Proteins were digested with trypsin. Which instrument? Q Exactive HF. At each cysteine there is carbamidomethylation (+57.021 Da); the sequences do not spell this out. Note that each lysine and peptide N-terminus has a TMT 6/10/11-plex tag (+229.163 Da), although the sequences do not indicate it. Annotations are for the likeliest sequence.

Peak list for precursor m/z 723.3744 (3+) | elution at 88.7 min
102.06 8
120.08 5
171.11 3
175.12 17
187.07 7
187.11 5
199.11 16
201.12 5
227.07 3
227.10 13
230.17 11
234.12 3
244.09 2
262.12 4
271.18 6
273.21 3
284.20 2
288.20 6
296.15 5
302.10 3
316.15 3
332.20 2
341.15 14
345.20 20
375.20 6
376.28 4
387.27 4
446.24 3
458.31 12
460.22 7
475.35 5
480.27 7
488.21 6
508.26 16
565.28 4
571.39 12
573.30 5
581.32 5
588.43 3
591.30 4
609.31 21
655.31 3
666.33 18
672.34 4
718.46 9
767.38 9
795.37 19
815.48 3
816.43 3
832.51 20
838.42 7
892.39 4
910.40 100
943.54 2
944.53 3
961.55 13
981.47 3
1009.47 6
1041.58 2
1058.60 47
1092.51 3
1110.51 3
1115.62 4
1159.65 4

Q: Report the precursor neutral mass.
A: 2167.101 Da = 3 × (m/z − 1.00728).

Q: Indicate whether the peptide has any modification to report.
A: No, there is none to report.

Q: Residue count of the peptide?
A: 17 residues.

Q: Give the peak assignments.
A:
imm(E) 102.06
imm(F) 120.08
int(AV) 171.11
y1 175.12
int(GE) 187.07
int(TP) 199.11
int(VT) 201.12
int(PE) 227.10
whole tag 230.17
int(NF-28) 234.12
int(EN) 244.09
int(NF) 262.12
y2-17 271.18
int(LAV) 284.20
y2 288.20
int(GED) 302.10
int(DVT) 316.15
int(FLA) 332.20
int(PEN) 341.15
b1 345.20
int(NFL) 375.20
y3 387.27
int(NFLA) 446.24
y4 458.31
a2 480.27
int(PENF) 488.21
b2 508.26
y5 571.39
a3 581.32
b3-18 591.30
b3 609.31
b4 666.33
int(PENFLA) 672.34
y6 718.46
a5 767.38
b5 795.37
y7-17 815.48
y7 832.51
b6-18 892.39
b6 910.40
y8-18 943.54
y8-17 944.53
y8 961.55
a7 981.47
b7 1009.47
y9-17 1041.58
y9 1058.60
b8-18 1092.51
b8 1110.51
y10 1159.65

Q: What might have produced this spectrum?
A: DYTGEDVTPENFLAVLR, 0.99

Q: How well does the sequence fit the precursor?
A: That is an error of +0.6 ppm, since the calculated m/z is 723.3739.

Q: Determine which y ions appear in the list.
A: y1, y2, y3, y4, y5, y6, y7, y8, y9 and y10.